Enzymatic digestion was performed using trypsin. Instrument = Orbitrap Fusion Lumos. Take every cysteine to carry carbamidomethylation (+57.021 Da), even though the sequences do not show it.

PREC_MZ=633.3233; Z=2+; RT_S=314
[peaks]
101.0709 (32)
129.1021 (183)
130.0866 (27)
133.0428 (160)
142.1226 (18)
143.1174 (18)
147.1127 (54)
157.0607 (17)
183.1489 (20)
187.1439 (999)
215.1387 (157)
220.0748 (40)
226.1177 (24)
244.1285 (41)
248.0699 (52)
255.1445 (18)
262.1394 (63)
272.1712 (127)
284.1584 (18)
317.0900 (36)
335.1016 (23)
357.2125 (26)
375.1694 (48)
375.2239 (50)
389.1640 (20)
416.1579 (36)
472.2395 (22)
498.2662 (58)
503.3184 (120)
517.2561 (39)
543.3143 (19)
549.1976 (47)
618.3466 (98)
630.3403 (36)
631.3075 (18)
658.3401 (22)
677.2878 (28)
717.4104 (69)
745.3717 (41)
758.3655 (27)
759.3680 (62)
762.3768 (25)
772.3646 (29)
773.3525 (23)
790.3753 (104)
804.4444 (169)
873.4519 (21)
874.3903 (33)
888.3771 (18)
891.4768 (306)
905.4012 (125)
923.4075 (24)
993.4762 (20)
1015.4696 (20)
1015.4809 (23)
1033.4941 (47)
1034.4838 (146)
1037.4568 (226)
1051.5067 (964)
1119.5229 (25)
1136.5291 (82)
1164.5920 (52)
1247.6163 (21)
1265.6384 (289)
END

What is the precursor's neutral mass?
By the relation M = (m/z − 1.00728) × 2, M is 1264.632 Da.

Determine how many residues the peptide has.
It contains 11 residues.

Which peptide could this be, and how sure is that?
  TICSSVDKLDK (very high, 99%)

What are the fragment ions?
  147.1127 y1 +K
  262.1394 y2 +D
  375.2239 y3 +L
  503.3184 y4 +K
  618.3466 y5 +D
  717.4104 y6 +V
  804.4444 y7 +S
  891.4768 y8 +S
  1051.5067 y9 +C
  1164.5920 y10 +I
  215.1387 b2 +TI
  375.1694 b3 +C
  129.1021 y1-H2O
  130.0866 y1-NH3
  244.1285 y2-H2O
  357.2125 y3-H2O
  1033.4941 y9-H2O
  1034.4838 y9-NH3
  517.2561 y9-H2O(2+)
  874.3903 b8-NH3
  187.1439 a2
  1265.6384 prec
  220.0748 internal-CS-CO
  248.0699 internal-CS
  317.0900 internal-CSS-H2O
  335.1016 internal-CSS
  389.1640 internal-SSVD
  472.2395 internal-DKLD
  133.0428 C(cam) immonium

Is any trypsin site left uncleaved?
1 left uncut: after K8.

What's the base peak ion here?
That peak, m/z 187.1439, is a2: the first 2 residues (TI), charge 1+, minus CO.